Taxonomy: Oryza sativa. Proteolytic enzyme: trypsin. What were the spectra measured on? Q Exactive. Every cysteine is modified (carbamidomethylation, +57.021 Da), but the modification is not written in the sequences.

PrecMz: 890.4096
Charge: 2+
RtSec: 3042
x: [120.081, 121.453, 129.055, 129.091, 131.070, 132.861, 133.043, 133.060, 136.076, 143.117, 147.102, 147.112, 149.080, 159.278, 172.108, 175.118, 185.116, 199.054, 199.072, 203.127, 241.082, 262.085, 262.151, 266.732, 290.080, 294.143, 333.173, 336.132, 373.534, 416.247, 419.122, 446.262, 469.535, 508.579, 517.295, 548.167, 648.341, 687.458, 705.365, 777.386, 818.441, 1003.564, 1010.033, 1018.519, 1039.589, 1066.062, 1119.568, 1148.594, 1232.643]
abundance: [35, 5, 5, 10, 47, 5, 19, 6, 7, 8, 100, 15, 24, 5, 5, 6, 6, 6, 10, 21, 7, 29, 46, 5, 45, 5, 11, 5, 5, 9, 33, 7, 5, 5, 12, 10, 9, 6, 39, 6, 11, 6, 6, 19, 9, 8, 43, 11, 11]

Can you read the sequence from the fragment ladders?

A precursor at m/z 890.4096 with charge 2+ means a neutral mass of 1778.805 Da.

y series, reading in from the C-terminus, initial value water plus a proton (19.018):
y1 147.112: +128.094 = K
y ion 333.173: +186.061 = tentatively W, or A + D, or E + G, order unknown
y ion 446.262: +113.089 = L/I
y ion 517.295: +71.033 = A
y ion 648.341: +131.046 = M
y ion 705.365: +57.024 = G
y ion 818.441: +113.076 = L/I
y ion 1018.519: +200.078 = tentatively A + E, order unknown
y ion 1119.568: +101.049 = T
y ion 1232.643: +113.075 = L/I
Subtract the last y ion from the whole peptide (MH+): 547.17 = a gap, left open

b series, reading in from the N-terminus, initial value a proton (1.007):
b2 290.080: +289.073 = tentatively C(+57.02) + E, order unknown
b3 419.122: +129.042 = E
b4 548.167: +129.045 = E

Putting the steps together: {289.073}EELT{200.078}LGMAL{186.061}K. This is not a full sequence. L = Leu or Ile.

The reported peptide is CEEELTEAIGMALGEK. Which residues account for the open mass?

289.073 = C[+57.0215]E (calculated 289.073)
200.078 = EA (calculated 200.080)
186.061 = GE (calculated 186.064)
The peptide's calculated mass is 1778.807 Da.

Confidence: 0.99
Annotation: 147.112 is y1 | 333.173 is y3 | 446.262 is y4 | 517.295 is y5 | 648.341 is y6 | 705.365 is y7 | 818.441 is y8 | 1018.519 is y10 | 1119.568 is y11 | 1232.643 is y12 | 290.080 is b2 | 419.122 is b3 | 548.167 is b4 | 133.043 is a1 | 262.085 is a2